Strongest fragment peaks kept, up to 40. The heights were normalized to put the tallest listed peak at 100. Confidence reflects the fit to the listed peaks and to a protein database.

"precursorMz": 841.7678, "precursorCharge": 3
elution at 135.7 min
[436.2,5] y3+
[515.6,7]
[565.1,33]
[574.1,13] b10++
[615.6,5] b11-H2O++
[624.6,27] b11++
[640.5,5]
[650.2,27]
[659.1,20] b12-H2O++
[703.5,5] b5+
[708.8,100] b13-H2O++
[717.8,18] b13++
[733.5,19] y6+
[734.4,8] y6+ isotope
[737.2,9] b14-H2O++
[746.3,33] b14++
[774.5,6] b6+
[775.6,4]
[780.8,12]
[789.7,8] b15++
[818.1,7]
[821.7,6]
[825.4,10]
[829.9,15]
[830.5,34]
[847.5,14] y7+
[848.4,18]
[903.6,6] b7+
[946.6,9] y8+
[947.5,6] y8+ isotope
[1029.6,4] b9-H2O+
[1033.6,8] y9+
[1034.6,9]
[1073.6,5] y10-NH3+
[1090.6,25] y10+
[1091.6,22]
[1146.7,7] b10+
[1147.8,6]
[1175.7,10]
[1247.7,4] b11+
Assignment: (+229.16)-SVSSLAEGSVTSVGSVNPAENFR [very high, 99%]
Molecular formula: C104[13C]4H176N29[15N]O39
Precursor mass error: +0.0 ppm
Share of listed intensity explained: 62%
Bonds covered: 11 of 22
Protein match: X-ray repair cross-complementing protein 5 (XRCC5, P13010)
Organism: Homo sapiens
Observed mass: 2522.282 Da

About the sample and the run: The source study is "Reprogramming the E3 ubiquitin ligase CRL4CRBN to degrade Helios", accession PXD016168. Sample from Homo sapiens. The sample: run type: fraction series; strain: Jurkat; material: cells; health: T-cell acute lymphoblastic leukemia cell line; time: 4 hours; tmt channels: vehicle (DMSO) x3, ALV1 1 µM, ALV2 1 µM; fraction: 22. The digest was prepared with trypsin. How were the spectra acquired? On Orbitrap Fusion Lumos, using CID. Fragments were measured at unit resolution, so match them within 0.5 m/z.